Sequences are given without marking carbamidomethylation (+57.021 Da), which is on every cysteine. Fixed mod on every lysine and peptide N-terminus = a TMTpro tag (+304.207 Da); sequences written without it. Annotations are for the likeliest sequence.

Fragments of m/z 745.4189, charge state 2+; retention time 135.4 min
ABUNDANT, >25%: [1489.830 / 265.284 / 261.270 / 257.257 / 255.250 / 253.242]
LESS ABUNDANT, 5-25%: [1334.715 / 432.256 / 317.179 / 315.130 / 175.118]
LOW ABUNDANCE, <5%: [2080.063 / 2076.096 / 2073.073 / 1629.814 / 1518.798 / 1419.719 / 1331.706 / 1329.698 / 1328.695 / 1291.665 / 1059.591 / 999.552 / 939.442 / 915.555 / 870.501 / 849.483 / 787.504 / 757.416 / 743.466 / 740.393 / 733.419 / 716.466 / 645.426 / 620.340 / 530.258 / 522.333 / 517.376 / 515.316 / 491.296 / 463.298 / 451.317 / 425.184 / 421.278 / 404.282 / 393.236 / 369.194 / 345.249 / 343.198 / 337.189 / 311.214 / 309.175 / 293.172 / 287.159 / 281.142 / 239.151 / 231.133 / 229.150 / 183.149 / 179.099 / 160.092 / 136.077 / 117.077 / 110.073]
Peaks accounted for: 175.12 is y1 +R | 432.26 is y4 +GSL | 757.42 is y7 +PLD | 870.50 is y8 +L | 999.55 is y9 +E | 491.30 is b1 +W | 620.34 is b2 +E | 733.42 is b3 +L | 530.26 is y5-NH3 | 740.39 is y7-NH3 | 463.30 is a1 | 1489.83 is prec
Call: WELPLDGSLR
P(correct): 75%
Observed mass: 1488.823 Da

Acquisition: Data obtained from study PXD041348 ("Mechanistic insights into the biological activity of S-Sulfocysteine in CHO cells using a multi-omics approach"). Material from Cricetulus griseus was analysed. Enzyme: trypsin. The peptides were measured on timsTOF Pro.